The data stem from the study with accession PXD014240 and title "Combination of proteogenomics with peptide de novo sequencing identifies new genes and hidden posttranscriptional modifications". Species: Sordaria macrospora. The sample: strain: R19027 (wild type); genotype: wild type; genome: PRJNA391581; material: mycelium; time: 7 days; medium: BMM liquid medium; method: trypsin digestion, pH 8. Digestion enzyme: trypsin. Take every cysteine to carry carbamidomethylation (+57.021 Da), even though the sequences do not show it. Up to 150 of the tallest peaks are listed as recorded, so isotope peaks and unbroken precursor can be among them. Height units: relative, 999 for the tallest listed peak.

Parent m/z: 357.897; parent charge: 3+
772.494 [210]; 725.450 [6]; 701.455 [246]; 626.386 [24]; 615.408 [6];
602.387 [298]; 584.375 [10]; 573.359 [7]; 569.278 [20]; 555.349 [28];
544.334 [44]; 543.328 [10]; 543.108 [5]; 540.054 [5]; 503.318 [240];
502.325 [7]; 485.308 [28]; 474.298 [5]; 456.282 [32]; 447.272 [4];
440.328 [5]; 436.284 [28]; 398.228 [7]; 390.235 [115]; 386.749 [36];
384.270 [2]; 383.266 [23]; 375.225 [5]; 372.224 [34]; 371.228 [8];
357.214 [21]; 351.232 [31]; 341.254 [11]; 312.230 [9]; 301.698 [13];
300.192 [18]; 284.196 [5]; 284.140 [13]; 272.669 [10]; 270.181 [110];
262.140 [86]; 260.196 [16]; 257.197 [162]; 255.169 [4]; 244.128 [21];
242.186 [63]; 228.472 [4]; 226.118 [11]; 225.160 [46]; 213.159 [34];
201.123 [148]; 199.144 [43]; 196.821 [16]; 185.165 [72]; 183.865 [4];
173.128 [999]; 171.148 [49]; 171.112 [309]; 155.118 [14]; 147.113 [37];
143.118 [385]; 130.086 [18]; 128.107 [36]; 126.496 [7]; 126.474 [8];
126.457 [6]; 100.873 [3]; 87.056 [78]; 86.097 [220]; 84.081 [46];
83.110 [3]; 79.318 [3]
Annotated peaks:
y1+ 147.113
y2+ 262.140
y3+ 390.235
y4+ 503.318
y5+ 602.387
y5++ 301.698
y6+ 701.455
y6++ 351.232
y7+ 772.494
y7++ 386.749
y8++ 436.284
b2+ 201.123
b3+ 300.192
b4+ 371.228
y1-NH3+ 130.086
y2-H2O+ 244.128
y3-H2O+ 372.224
y4-H2O+ 485.308
y5-H2O+ 584.375
a2+ 173.128
int. VA-CO 143.118
int. VA 171.112
int. VV-CO 171.148
int. LV-CO 185.165
int. VV 199.144
int. LV 213.159
int. LK 242.186
int. VAV 270.181
int. LVA 284.196
int. VVL 312.230
int. VLK 341.254
int. LKD 357.214
int. LVAV 383.266
int. VLKD 456.282
imm. K-NH3 84.081
imm. L/I 86.097
int. LVAV iso1 384.270
Assignment: SLVAVVLKDK (almost certain)
Share of listed intensity explained: 87%
Backbone bonds with an ion: 8 of 9
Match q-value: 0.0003
Species: Sordaria macrospora
Observed mass: 1070.669 Da
Residues the ladder does not order: S1-L2